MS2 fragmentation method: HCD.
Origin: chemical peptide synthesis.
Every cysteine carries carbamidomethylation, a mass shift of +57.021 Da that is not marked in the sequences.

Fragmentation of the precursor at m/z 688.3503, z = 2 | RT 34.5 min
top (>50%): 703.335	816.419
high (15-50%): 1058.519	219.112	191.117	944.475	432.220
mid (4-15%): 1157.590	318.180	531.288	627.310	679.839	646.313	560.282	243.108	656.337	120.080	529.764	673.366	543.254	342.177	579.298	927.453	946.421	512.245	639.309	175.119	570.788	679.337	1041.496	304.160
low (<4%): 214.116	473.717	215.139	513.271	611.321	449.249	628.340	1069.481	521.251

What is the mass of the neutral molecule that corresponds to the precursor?
1374.686 Da, which is the difference m/z − 1.00728 multiplied by 2.

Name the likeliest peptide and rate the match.
AFVNQLGDVQER
Assignment confidence: 99%

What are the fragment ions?
y1 at 175.119 | y2 at 304.160 | y4 at 531.288 | y5 at 646.313 | y6 at 703.335 | y7 at 816.419 | y9 at 1058.519 | y9(2+) at 529.764 | y10 at 1157.590 | y10(2+) at 579.298 | b2 at 219.112 | b3 at 318.180 | b4 at 432.220 | b5 at 560.282 | b6 at 673.366 | b9 at 944.475 | y9-17 at 1041.496 | y9-17(2+) at 521.251 | y10-17(2+) at 570.788 | b5-17 at 543.254 | b6-17 at 656.337 | b9-17 at 927.453 | a2 at 191.117 | prec-17(2+) at 679.839 | internal VN at 214.116 | internal NQ at 243.108 | internal VNQ at 342.177 | F immonium at 120.080

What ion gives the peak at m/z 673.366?
The ion b6 accounts for m/z 673.366: the first 6 residues (AFVNQL), charge 1+.

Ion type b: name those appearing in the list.
b2, b3, b4, b5, b6 and b9.